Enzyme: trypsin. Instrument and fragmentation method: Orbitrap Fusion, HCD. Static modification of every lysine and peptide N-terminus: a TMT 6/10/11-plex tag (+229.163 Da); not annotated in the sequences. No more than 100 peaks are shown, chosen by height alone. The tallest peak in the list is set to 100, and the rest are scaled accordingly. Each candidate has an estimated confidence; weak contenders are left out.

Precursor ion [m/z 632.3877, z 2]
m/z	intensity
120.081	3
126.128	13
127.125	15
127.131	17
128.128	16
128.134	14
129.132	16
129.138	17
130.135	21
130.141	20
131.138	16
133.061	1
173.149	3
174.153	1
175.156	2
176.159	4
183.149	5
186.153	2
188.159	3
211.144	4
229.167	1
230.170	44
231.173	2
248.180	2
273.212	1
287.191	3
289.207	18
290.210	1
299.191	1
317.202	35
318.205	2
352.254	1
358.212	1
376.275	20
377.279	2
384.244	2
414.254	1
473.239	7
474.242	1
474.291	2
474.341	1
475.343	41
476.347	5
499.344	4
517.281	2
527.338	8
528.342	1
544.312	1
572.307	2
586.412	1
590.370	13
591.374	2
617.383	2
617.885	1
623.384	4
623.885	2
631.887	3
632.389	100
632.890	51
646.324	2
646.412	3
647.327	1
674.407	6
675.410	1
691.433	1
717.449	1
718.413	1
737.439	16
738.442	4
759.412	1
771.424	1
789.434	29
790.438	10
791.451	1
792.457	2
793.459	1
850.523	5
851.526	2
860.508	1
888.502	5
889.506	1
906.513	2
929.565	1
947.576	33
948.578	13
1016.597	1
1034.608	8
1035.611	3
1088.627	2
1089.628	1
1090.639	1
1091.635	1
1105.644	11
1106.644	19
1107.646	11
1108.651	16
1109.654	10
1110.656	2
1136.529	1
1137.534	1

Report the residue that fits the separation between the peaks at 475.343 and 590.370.
A residue mass of 115.027, that of aspartate (D), matches the observed gap of 115.027.

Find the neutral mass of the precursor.
1262.761 Da, from (m/z − 1.00728) × 2.

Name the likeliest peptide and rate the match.
SPLFDVK
Probability: 99%
Could also be: none

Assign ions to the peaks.
120.08: F immonium | 126.13: tag reporter | 127.13: tag reporter | 127.13: tag reporter | 128.13: tag reporter | 128.13: tag reporter | 129.13: tag reporter | 129.14: tag reporter | 130.14: tag reporter | 130.14: tag reporter | 131.14: tag reporter | 183.15: int. PL-CO | 211.14: int. PL | 230.17: whole tag | 231.17: whole tag isotope | 289.21: a1 | 290.21: a1 isotope | 317.20: b1 | 318.21: b1 isotope | 358.21: int. PLF | 376.28: y1 | 377.28: y1 isotope | 414.25: b2 | 473.24: int. PLFD | 474.24: int. PLFD isotope | 474.29: y6 2+ | 475.34: y2 | 476.35: y2 isotope | 499.34: a3 | 527.34: b3 | 528.34: b3 isotope | 572.31: int. PLFDV | 590.37: y3 | 591.37: y3 isotope | 623.38: parent-H2O 2+ | 623.89: parent-H2O 2+ isotope | 632.39: parent 2+ | 632.89: parent 2+ isotope | 646.41: a4 | 674.41: b4 | 675.41: b4 isotope | 737.44: y4 | 738.44: y4 isotope | 771.42: b5-H2O | 789.43: b5 | 790.44: b5 isotope | 850.52: y5 | 851.53: y5 isotope | 860.51: a6 | 888.50: b6 | 889.51: b6 isotope | 929.57: y6-H2O | 947.58: y6 | 948.58: y6 isotope

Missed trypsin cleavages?
Missed cleavages: none.

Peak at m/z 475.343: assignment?
Assignment for m/z 475.343: y2, i.e. the last 2 residues (VK), charge 1+.

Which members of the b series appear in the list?
b1, b2, b3, b4, b5 and b6.

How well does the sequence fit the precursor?
Error in ppm: -2.5 (calculated m/z 632.3893).